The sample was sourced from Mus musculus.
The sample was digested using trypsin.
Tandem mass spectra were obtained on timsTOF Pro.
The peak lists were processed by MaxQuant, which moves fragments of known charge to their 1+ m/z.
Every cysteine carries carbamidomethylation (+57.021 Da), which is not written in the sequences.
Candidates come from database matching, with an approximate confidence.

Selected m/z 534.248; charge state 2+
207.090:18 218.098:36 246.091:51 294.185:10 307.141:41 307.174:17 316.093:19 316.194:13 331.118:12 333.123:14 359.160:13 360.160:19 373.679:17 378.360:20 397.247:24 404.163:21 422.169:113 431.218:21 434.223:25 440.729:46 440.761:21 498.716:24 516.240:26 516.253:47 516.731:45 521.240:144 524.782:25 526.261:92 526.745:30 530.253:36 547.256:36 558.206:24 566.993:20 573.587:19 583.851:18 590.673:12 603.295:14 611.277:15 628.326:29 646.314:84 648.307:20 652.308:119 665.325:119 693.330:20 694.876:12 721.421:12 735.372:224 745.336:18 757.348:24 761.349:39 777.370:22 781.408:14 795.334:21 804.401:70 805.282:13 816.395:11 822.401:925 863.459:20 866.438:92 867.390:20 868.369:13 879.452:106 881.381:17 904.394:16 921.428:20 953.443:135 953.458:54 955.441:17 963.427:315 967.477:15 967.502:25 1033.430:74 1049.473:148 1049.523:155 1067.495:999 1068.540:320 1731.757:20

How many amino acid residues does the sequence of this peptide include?
8 residues long.

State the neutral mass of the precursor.
1066.481 Da, obtained as 2 × (m/z − 1.00728).

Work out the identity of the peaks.
ion	m/z
y2+	307.14
y3+	422.17
y4+	521.24
y5+	735.37
y6+	822.40
y7+	953.44
b2+	246.09
b3+	333.12
b4+	547.26
b5+	646.31
b6+	761.35
y3-H2O+	404.16
y6-H2O+	804.40
b3-NH3+	316.09
a2+	218.10

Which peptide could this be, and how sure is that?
{"NMSK(hib)VDCK": "strong, 90%"}

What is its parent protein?
UPF0729 protein C18orf32 homolog (Q91WE4), residues 44 to 51.

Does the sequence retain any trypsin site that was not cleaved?
Missed sites: 0.

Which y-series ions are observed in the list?
y2, y3, y4, y5, y6 and y7.